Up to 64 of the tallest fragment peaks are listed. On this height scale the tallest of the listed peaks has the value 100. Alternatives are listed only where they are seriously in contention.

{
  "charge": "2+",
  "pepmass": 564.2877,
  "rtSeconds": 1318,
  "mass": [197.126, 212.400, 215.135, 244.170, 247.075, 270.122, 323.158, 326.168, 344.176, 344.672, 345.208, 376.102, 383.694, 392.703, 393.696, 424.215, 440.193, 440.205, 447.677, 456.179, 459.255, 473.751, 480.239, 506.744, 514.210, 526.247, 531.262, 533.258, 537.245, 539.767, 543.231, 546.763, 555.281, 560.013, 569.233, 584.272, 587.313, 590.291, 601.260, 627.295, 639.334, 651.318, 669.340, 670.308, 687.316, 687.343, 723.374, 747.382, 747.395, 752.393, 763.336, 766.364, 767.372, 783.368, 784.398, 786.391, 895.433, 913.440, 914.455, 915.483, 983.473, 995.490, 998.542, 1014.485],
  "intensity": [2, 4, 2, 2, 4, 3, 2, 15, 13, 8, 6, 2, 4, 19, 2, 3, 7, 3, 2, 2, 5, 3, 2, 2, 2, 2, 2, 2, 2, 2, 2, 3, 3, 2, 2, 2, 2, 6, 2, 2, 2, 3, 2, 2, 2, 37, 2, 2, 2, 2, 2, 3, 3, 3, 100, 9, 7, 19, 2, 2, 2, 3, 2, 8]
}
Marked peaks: y3 +PTK at 345.208, y4 +N at 459.255, y5 +M at 590.291, y6 +P at 687.343, y7 +P at 784.398, y7++ at 392.703, y8 +E at 913.440, y9 +T at 1014.485, b2 +LT at 215.135, b3 +E at 344.176, b7 at 783.368, y6-H2O at 669.340, y6-NH3 at 670.308, y7-NH3 at 767.372, y7-H2O++ at 383.694, y8-H2O at 895.433, b2-H2O at 197.126, b3-H2O at 326.168, b6-H2O at 651.318, p-H2O++ at 555.281, int(PPMN) at 440.193, int(PPMNP) at 537.245
Assignment: LTEPPMNPTK
Chance of being right: 99%
Mods: none
Calculated mass: 1126.5692 Da
Error: -7.4 ppm
Bond coverage: 7 of 9
Source protein: Actin-related protein 2 (ACTR2, P61160)
Position in protein: 109-118
Organism: Homo sapiens
Observed mass: 1126.561 Da
Residues the ladder does not order: P8-K10

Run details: Source organism: Homo sapiens. Sample details: strain: NCI-H295R; treatment: control IgG pull-down; extract: immunoprecipitation. Digested with trypsin. Measured on Bruker Daltonics timsTOF series.